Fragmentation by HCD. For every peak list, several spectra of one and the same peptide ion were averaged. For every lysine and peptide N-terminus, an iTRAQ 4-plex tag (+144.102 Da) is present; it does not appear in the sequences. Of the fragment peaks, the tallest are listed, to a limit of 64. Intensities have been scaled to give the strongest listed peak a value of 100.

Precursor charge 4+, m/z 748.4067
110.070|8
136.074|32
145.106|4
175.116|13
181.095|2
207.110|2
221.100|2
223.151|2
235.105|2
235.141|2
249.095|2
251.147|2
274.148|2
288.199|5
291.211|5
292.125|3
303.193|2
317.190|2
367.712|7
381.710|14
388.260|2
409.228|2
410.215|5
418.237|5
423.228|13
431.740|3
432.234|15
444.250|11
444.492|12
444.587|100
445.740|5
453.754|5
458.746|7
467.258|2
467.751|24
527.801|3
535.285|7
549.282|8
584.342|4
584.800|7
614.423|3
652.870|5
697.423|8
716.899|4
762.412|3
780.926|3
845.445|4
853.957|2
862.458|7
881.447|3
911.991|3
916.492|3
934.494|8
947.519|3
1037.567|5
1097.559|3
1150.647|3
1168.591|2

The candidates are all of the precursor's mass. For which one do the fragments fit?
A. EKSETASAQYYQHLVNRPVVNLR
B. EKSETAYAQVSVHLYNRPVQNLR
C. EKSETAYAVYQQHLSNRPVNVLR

Answer: C
In terms of matched b and y ions, the counts are 10 for A, 16 for B and 21 for C.

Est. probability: 99%
Interpreted peaks: Y immonium at 136.074; b6^2 at 467.751; b5^2 at 432.234; b4^2 at 381.710; y1 at 175.116; b5-18^2 at 423.228; b6 at 934.494; b7^2 at 549.282; H immonium at 110.070; y6 at 697.423; b8^2 at 584.800; b6-18^2 at 458.746; y14^2 at 862.458; y2 at 288.199; y11^2 at 652.870; y9-17 at 1037.567; tag ion at 145.106; b5-18 at 845.445; y12^2 at 716.899; y10^2 at 584.342; y13^2 at 780.926; b4 at 762.412; int(YQ) at 292.125; y9^2 at 527.801; b6-18 at 916.492; y10-17 at 1150.647; y15^2 at 911.991; b7 at 1097.559; int(AY) at 235.105; int(AY-28) at 207.110; int(HL) at 251.147; b1 at 274.148; b8 at 1168.591; int(NRPV) at 467.258; b3^2 at 317.190; int(HL-28) at 223.151